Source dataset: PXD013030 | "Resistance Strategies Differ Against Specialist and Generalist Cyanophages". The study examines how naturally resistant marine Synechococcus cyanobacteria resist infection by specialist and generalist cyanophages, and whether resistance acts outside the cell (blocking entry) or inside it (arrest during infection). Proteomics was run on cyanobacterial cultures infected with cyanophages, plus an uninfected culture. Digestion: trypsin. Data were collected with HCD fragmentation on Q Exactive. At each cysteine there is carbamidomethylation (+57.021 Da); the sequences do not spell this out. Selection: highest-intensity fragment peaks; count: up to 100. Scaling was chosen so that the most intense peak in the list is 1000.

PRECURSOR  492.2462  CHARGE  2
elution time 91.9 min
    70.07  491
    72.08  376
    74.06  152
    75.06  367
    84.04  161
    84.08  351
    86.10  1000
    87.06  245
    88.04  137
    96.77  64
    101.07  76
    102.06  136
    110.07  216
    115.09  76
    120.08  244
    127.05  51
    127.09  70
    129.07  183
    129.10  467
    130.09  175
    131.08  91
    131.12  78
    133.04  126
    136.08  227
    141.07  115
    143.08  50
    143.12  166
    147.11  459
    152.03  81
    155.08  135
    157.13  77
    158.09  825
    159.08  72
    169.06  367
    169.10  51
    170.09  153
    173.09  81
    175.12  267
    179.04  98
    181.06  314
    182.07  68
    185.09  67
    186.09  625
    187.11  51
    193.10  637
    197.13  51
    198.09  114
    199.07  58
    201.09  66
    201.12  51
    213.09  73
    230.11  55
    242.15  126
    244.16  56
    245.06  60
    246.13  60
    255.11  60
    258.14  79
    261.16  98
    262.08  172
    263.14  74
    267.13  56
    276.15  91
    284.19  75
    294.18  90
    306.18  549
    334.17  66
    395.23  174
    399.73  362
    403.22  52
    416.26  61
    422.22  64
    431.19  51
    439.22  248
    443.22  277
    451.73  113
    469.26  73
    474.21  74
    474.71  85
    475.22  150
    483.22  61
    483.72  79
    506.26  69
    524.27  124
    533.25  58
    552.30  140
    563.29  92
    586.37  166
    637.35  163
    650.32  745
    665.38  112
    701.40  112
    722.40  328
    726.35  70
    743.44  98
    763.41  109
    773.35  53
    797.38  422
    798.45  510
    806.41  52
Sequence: NM(+15.99)GLIYEK
Match probability: 99%
Chemical formula: C43H70N10O14S | Matched intensity: 26% | Cleavages seen: 6 of 7 | Precursor neutral mass: 982.478 Da
Labelled peaks:
84.04,immonium E-H2O
84.08,immonium K-NH3
86.10,immonium L/I
87.06,a1
102.06,immonium E
129.10,y1-H2O
130.09,y1-NH3
136.08,immonium Y
147.11,y1
198.09,b2-CH4SO
245.06,b2-NH3
255.11,b3-CH4SO
258.14,y2-H2O
262.08,b2
276.15,y2
439.22,y3
552.30,y4
665.38,y5
722.40,y6